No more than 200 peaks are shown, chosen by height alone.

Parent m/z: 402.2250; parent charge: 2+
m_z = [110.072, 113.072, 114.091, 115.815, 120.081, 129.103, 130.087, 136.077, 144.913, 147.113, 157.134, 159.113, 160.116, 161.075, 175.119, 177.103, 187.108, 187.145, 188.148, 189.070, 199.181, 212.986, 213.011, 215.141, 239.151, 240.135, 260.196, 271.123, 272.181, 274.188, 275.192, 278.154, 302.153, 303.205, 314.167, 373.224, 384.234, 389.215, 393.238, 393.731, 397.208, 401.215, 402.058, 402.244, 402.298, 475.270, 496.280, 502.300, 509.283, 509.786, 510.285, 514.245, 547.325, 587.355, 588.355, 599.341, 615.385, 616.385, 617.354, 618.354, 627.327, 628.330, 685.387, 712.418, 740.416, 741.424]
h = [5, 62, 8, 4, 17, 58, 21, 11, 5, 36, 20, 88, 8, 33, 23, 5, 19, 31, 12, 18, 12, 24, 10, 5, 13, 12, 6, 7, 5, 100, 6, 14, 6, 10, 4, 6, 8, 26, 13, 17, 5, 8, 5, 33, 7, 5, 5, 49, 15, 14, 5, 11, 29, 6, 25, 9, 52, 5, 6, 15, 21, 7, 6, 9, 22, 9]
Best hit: GMILDVR (prob. 98%)
Modified residues: none
Theoretical neutral mass: 802.4371 Da
Precursor error: -2.1 ppm
Intensity explained: 27%
Bonds covered: 5 of 6
Protein: Cholesterol 24-hydroxylase (cyp46a1.1, Q504G3)
Protein positions: 226-232
Organism: Danio rerio
Measured neutral mass: 802.435 Da
Residues the ladder does not order: G1-M2
Peaks accounted for:
161.075: a2
175.119: y1
189.070: b2
274.188: y2
275.192: y2 isotope
302.153: b3
389.215: y3
502.300: y4
615.385: y5
616.385: y5 isotope

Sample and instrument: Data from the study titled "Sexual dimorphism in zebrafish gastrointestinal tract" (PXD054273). The analysed material came from Danio rerio. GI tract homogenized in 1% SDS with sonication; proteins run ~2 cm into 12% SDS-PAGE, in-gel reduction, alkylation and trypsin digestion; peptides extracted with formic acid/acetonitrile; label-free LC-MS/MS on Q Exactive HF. Cleavage enzyme: trypsin. Instrument: Q Exactive HF, HCD.